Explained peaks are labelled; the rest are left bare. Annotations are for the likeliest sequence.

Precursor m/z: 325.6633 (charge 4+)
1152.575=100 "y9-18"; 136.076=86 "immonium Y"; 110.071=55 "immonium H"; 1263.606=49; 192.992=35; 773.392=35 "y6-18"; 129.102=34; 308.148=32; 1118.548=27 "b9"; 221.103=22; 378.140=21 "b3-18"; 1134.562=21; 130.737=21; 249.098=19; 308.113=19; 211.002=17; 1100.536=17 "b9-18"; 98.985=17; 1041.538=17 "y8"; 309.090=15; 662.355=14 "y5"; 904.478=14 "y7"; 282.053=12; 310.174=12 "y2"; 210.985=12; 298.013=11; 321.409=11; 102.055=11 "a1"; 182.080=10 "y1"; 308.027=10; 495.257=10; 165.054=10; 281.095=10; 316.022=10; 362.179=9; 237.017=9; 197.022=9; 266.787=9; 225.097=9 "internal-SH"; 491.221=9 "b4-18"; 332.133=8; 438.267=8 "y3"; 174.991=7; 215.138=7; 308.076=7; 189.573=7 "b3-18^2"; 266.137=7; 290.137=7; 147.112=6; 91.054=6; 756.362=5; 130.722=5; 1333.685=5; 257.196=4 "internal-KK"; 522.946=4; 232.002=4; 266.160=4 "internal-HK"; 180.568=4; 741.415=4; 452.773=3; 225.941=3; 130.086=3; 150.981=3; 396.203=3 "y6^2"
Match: EEHLESHKKY
Probability correct: 99%
Elemental formula: C57H86N16O19
Precursor mass error: -1.1 ppm
Intensity explained: 46%
Taxon: Homo sapiens
Order not fixed by the main ion series: S6-H7

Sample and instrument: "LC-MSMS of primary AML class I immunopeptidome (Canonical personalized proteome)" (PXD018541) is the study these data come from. The sample derives from Homo sapiens. Experimental condition: material: leukemic blasts; clinical group: acute myeloid leukemia; extract: MHC class I peptides. The peptides under study were measured in the absence of a protease digestion step. Mass spectrometer used: Q Exactive HF.